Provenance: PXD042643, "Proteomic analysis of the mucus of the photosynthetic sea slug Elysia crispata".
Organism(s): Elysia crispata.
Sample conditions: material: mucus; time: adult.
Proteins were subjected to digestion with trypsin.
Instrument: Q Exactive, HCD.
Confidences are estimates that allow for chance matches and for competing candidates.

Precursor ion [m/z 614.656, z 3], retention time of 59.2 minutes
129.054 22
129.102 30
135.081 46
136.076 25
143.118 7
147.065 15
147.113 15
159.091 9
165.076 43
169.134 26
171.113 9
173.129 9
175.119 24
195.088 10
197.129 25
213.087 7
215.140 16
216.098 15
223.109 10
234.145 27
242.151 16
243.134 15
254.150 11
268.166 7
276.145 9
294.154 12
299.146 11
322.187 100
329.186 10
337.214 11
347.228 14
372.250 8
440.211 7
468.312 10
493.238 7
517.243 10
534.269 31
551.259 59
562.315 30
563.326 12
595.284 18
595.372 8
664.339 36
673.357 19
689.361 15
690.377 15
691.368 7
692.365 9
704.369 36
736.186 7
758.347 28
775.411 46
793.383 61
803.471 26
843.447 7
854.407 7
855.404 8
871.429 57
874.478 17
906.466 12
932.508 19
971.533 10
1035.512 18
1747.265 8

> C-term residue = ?
Arginine [R].

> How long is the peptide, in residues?
Peptide length = 16 residues.

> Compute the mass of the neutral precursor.
1840.946 Da, the result of (m/z minus 1.00728) times 3.

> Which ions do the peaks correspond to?
175.12 y1 | 322.19 y2 | 534.27 y4 | 704.37 y6 | 775.41 y7 | 874.48 y8 | 971.53 y9 | 215.14 b2 | 329.19 b3 | 595.28 b5 | 758.35 b6 | 871.43 b7 | 517.24 y4-NH3 | 197.13 b2-H2O | 854.41 b7-NH3 | 242.15 internal AGL | 268.17 internal PVA | 136.08 immonium Y | 855.40 b7-NH3 M+1

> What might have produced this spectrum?
#1 TLNHEYLPVAGLPDFR [0.99]

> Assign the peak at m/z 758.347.
The ion observed at m/z 758.347 is b6. It represents the first 6 residues (TLNHEY), charge 1+.

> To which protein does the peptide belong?
Aspartate aminotransferase (RRG08_034742, A0AAE0Y369), residues 65 to 80.